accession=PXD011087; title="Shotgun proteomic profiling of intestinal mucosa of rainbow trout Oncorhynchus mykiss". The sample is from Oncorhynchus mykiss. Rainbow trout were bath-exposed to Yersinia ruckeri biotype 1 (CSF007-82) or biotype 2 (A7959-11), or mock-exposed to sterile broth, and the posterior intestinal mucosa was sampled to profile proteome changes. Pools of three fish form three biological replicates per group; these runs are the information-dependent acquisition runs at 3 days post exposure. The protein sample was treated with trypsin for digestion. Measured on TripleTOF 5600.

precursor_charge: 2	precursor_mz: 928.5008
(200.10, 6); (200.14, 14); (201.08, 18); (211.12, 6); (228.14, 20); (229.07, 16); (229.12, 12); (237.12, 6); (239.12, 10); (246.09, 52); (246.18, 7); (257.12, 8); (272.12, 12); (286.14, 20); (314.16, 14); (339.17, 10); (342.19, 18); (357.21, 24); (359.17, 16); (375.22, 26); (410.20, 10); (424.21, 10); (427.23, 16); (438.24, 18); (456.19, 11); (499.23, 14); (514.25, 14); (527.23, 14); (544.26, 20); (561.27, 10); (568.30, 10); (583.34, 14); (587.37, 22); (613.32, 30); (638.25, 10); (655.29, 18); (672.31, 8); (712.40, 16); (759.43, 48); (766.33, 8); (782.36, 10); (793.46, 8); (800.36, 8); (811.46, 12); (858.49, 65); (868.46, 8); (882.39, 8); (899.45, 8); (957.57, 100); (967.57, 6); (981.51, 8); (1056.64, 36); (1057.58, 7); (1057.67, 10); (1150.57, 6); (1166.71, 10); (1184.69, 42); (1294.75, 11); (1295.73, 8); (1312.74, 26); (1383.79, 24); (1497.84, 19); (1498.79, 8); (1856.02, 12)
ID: MNINAQQVVVGDLVEVK
Estimated probability: 99%
Modifications: none | Elemental formula: C80H138N22O26S | Calculated monoisotopic mass: 1854.9873 Da | Precursor mass error: -0.2 ppm | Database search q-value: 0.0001 | Observed mass: 1854.987 Da
Ion assignments: 200.14 (internal NI-CO), 228.14 (internal NI), 229.07 (b2-NH3), 246.09 (b2), 246.18 (y2), 257.12 (internal QQ), 286.14 (internal GDL), 357.21 (y3-H2O), 359.17 (b3), 375.22 (y3), 427.23 (internal INAQ), 456.19 (b4-NH3), 527.23 (b5-NH3), 544.26 (b5), 587.37 (y5), 655.29 (b6-NH3), 672.31 (b6), 759.43 (y7), 782.36 (b7-H2O), 800.36 (b7), 858.49 (y8), 899.45 (b8), 957.57 (y9), 1056.64 (y10), 1184.69 (y11), 1294.75 (y12-H2O), 1295.73 (y12-NH3), 1312.74 (y12), 1383.79 (y13), 1497.84 (y14)